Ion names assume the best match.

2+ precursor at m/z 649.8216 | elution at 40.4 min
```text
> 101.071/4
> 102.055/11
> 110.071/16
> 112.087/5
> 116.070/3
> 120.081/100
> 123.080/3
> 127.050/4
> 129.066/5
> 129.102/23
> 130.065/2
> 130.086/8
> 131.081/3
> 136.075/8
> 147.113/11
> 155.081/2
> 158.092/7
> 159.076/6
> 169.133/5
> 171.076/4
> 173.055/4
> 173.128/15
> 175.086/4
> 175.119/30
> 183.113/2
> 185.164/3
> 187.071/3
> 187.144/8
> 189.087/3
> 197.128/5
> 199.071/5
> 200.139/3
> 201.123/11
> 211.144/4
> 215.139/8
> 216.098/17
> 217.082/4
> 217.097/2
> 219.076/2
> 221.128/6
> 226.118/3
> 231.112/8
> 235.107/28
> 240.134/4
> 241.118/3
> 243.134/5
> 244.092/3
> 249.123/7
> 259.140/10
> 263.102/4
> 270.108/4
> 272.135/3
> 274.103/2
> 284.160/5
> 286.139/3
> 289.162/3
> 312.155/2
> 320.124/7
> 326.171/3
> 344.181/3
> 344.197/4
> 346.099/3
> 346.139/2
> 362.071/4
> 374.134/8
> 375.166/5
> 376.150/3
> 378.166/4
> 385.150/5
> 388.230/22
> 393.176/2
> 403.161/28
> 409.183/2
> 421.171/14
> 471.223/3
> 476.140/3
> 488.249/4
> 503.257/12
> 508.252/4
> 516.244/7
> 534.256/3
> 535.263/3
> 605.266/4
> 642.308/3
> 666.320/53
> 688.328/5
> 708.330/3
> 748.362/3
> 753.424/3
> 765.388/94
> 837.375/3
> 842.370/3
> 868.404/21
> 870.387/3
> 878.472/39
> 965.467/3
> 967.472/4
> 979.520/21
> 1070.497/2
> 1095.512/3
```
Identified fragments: {"175.12": "y1+ +R", "289.16": "y2+ +N", "388.23": "y3+ +V", "503.26": "y4+ +D", "666.32": "y5+ +Y", "765.39": "y6+ +V", "878.47": "y7+ +I", "979.52": "y8+ +T", "173.06": "b2+ +GD", "320.12": "b3+ +F", "421.17": "b4+ +T", "534.26": "b5+ +I", "158.09": "y1-NH3+", "272.14": "y2-NH3+", "748.36": "y6-NH3+", "403.16": "b4-H2O+", "516.24": "b5-H2O+", "393.18": "a4+", "187.14": "int(TI-CO)", "197.13": "int(TI-H2O)", "215.14": "int(TI)", "221.13": "int(FT-CO)", "231.11": "int(FT-H2O)", "235.11": "int(DF-CO)", "249.12": "int(FT)", "263.10": "int(DF)", "378.17": "int(VYD)", "112.09": "immonium R-NH3", "120.08": "immonium F", "136.08": "immonium Y"}
Proposed peptides:
#1 GDFTIVYDVNR	0.99
Formula: C58H87N15O19
Theoretical neutral mass: 1297.6303 Da
Error: -1.2 ppm
Matched intensity: 61%
Backbone bonds with an ion: 9 of 10
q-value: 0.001
Protein match: Inter-alpha-trypsin inhibitor heavy chain H3 (Itih3, Q61704)
Termini: one end was not made by the enzyme

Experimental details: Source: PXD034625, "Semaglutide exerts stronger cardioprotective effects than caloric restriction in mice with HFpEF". Species of origin: Mus musculus. Digestion was done with trypsin. Ions fragmented via HCD.